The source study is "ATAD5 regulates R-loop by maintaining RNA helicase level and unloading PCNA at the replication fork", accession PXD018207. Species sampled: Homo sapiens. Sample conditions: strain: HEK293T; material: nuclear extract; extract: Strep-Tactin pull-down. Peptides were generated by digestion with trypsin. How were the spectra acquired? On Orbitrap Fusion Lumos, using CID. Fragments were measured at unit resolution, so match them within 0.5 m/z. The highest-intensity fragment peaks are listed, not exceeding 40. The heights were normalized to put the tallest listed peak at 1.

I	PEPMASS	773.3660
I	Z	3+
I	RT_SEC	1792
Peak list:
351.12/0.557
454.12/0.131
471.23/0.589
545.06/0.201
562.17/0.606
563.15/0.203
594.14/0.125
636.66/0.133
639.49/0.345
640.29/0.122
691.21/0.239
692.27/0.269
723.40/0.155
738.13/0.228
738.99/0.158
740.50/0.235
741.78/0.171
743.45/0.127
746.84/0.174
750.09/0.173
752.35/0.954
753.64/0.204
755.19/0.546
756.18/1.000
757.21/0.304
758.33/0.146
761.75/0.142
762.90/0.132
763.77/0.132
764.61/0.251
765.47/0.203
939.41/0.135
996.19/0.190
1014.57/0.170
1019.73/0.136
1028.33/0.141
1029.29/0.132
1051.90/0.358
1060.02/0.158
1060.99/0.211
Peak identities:
mz,ion
594.14,y5
636.66,y10 2+
723.40,y6
740.50,y12-H2O 2+
996.19,y16 2+
1014.57,y8
1060.02,y17 2+
Match: AKQDM[Oxidation]AC[Carbamidomethyl]LLKEYQEVM[Oxidation]NSK (90%)
Chemical formula: C96H160N26O34S3 | Theoretical neutral mass: 2317.0752 Da | Precursor error: +0.4 ppm | Explained intensity: 11% | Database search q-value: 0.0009 | Order not shown by the fragments: A1-K2, D4-L9, K10-E11, Y12-Q13, V15-K19